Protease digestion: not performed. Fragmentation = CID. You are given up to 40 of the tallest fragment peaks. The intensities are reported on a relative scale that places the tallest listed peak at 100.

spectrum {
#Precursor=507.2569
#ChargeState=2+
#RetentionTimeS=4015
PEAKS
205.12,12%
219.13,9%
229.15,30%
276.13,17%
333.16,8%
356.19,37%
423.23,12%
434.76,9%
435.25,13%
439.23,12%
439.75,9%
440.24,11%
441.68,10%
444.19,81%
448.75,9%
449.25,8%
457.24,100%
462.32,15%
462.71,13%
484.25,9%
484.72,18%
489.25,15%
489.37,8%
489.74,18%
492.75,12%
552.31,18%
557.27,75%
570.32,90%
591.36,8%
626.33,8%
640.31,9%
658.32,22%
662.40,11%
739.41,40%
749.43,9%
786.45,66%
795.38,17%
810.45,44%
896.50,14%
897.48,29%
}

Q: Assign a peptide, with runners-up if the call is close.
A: [-17.0265]-QGFQLTHSL
Certainty: 99%

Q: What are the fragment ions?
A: 219.13 is y2, 356.19 is y3, 457.24 is y4, 570.32 is y5, 423.23 is y7 2+, 444.19 is b4, 557.27 is b5, 658.32 is b6, 795.38 is b7, 439.23 is y4-H2O, 552.31 is y5-H2O, 640.31 is b6-H2O, 276.13 is int(FQ), 333.16 is int(GFQ)
Apparently also in the isolation window: FLDHIIASV/2 at m/z 507.78, with 205.12 is y2, 626.33 is b5, 739.41 is b6, 810.45 is b7, 897.48 is b8